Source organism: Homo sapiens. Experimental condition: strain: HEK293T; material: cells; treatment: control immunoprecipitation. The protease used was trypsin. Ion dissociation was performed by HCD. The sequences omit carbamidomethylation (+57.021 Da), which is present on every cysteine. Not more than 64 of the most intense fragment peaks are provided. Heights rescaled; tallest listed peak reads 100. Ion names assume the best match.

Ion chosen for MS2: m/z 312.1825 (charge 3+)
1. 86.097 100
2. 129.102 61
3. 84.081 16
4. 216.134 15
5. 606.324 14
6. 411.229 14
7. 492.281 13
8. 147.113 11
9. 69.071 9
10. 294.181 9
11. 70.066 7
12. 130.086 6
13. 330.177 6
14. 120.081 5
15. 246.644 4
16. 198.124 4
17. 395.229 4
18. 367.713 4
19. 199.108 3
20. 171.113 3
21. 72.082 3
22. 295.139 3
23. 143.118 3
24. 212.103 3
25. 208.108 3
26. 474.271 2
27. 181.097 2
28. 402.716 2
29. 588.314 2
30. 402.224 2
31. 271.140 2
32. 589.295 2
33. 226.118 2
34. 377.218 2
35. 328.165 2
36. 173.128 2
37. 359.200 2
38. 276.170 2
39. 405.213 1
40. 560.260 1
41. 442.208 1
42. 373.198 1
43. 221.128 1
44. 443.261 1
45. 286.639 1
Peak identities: y1 = 147.113, y2 = 294.181, y3 = 395.229, y4 = 492.281, y4^2 = 246.644, y5 = 606.324, y6^2 = 367.713, y7^2 = 411.229, b4 = 443.261, y1-18 = 129.102, y1-17 = 130.086, y2-18 = 276.170, y3-18 = 377.218, y4-18 = 474.271, y5-18 = 588.314, y5-17 = 589.295, y6-17^2 = 359.200, y7-18^2 = 402.224, y7-17^2 = 402.716, a2 = 173.128, int(PT-28) = 171.113, int(PT-18) = 181.097, int(SK-18) = 198.124, int(PT) = 199.108, int(NP) = 212.103, int(SK) = 216.134, int(SKN) = 330.177, P immonium = 70.066, K-17 immonium = 84.081, L/I immonium = 86.097, F immonium = 120.081
Suggested sequence: ISKNPTFK
Estimated confidence: 99%
Could also be: none in contention
Calculated mass: 933.5284 Da
Precursor error: -2.9 ppm
Bonds covered: 7 of 7
Organism: Homo sapiens
Stretches of unproven order: none